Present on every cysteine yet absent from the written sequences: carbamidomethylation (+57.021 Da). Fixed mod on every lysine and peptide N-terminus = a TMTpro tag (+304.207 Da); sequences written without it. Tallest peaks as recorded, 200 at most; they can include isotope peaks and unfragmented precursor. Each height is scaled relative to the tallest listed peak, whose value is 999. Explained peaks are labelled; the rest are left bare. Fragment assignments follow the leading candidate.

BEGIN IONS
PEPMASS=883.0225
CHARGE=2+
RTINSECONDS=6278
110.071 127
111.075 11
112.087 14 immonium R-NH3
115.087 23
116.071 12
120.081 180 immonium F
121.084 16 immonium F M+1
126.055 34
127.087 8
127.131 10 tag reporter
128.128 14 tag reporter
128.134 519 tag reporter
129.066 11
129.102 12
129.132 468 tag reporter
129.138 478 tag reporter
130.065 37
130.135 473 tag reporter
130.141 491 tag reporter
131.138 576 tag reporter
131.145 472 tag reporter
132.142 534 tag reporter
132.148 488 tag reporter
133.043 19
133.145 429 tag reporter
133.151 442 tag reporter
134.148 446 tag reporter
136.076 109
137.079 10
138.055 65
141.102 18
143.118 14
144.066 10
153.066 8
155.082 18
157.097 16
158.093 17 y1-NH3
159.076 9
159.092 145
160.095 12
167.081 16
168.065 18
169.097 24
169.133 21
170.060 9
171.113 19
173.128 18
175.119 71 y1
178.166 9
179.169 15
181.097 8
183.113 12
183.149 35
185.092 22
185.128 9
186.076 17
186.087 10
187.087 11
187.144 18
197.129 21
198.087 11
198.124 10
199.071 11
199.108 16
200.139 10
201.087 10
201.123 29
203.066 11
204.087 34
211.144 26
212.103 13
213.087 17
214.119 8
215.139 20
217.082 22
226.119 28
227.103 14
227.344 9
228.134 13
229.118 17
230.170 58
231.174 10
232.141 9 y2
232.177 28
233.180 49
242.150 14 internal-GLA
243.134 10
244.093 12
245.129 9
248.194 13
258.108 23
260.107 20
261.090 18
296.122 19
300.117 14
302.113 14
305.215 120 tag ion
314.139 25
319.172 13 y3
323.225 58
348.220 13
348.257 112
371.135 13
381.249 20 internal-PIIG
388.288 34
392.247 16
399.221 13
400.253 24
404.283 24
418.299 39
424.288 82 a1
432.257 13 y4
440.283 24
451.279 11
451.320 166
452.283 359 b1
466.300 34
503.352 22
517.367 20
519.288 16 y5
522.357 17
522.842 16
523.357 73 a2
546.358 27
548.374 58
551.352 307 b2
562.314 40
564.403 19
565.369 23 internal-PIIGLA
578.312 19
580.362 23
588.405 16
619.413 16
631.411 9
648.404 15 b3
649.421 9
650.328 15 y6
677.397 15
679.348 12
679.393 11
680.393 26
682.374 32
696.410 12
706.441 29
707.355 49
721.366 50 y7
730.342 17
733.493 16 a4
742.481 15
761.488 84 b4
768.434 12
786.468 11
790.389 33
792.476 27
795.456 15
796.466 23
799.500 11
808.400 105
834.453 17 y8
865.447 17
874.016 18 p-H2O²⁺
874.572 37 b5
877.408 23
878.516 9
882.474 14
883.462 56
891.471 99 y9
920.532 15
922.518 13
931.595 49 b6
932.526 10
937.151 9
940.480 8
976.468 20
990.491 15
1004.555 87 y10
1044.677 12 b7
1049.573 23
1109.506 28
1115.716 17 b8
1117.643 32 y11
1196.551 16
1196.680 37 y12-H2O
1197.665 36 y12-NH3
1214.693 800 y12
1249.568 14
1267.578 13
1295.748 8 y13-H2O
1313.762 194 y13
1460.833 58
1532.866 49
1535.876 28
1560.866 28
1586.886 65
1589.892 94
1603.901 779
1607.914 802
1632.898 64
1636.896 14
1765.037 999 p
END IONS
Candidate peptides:
- FVPIIGLAMSLSGR (0.99)
Formula: C75[13C]7H138N18[15N]2O20S
Theoretical neutral mass: 1764.0293 Da
Error: +0.7 ppm
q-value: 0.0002
Observed mass: 1764.030 Da
Order taken from the database: none

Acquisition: Organism of origin: Rattus norvegicus. The sample: material: hippocampus; time: aged (70 weeks old at start); tmt mix: ethanol gavage and water gavage rats; fraction: 16. The protease used was trypsin. The measurements were made on Q Exactive HF.